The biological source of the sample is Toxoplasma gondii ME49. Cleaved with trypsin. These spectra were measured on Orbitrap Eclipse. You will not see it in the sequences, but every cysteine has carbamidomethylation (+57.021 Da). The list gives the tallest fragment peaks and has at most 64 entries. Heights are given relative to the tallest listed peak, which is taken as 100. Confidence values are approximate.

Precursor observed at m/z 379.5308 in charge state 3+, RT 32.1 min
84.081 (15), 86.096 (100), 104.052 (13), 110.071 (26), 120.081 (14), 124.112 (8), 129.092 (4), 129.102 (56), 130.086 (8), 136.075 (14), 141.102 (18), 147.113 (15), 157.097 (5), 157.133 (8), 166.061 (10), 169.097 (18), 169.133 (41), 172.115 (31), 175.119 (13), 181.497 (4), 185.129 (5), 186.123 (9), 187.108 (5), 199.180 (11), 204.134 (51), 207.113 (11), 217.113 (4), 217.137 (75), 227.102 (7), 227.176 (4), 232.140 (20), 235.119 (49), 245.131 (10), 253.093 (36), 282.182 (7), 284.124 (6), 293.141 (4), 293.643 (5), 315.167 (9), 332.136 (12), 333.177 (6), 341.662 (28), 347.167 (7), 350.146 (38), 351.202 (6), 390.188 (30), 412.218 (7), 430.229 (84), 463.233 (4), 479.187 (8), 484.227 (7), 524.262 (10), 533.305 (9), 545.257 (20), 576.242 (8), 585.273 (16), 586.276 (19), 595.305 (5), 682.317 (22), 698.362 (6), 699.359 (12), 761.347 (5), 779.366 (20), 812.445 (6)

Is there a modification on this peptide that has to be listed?
No, none to report.

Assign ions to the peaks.
147.113 (y1 +K) | 204.134 (y2 +G) | 333.177 (y3 +E) | 430.229 (y4 +P) | 545.257 (y5 +D) | 682.317 (y6 +H) | 341.662 (y6++) | 779.366 (y7 +P) | 390.188 (y7++) | 245.131 (b2 +IM) | 129.102 (y1-H2O) | 130.086 (y1-NH3) | 186.123 (y2-H2O) | 187.108 (y2-NH3) | 315.167 (y3-H2O) | 412.218 (y4-H2O) | 217.137 (a2) | 227.102 (int(PE)) | 235.119 (int(PH)) | 253.093 (int(HD)) | 284.124 (int(PEG)) | 350.146 (int(PHD)) | 463.233 (int(LPHD)) | 479.187 (int(HDPE)) | 576.242 (int(PHDPE)) | 84.081 (imm. K-NH3) | 86.096 (imm. L/I) | 104.052 (imm. M) | 110.071 (imm. H)

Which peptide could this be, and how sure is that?
1. IMLPHDPEGK | almost certain
Another precursor seems to contribute: GVPALITHDGR, charge 3, m/z 379.21; its peaks: 157.097 (b2) | 175.119 (y1) | 232.140 (y2) | 347.167 (y3) | 484.227 (y4) | 585.273 (y5) | 698.362 (y6)